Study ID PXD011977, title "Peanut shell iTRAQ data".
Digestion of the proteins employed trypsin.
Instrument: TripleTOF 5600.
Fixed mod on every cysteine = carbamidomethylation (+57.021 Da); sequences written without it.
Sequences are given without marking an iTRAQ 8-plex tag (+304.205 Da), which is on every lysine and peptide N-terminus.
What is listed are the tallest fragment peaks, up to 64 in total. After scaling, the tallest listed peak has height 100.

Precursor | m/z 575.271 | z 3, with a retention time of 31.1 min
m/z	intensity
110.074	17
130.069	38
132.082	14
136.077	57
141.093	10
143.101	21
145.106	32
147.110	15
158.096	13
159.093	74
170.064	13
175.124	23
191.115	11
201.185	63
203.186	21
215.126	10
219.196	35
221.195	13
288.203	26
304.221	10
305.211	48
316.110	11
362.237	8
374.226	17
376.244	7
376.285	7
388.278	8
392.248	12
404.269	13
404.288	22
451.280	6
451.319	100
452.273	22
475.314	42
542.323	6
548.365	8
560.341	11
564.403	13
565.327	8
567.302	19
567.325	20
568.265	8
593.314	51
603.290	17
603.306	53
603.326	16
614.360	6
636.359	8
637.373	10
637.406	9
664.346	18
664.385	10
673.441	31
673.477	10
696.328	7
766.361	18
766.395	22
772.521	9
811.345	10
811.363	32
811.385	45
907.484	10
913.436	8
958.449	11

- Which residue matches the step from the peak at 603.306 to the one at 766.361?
  That is a gap of 163.055, so it matches tyrosine (Y) (residue mass 163.063).

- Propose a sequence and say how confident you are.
  FDEDFYGEELR
Assignment confidence: 0.99

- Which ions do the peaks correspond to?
  136.077 → immonium Y
288.203 → y(2)
305.211 → tag ion
452.273 → b(1)
567.302 → b(2)
603.306 → y(5)
766.361 → y(6)
811.385 → b(4)
913.436 → y(7)
958.449 → b(5)

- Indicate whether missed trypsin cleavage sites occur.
  None.

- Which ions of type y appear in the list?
  y2, y5, y6 and y7.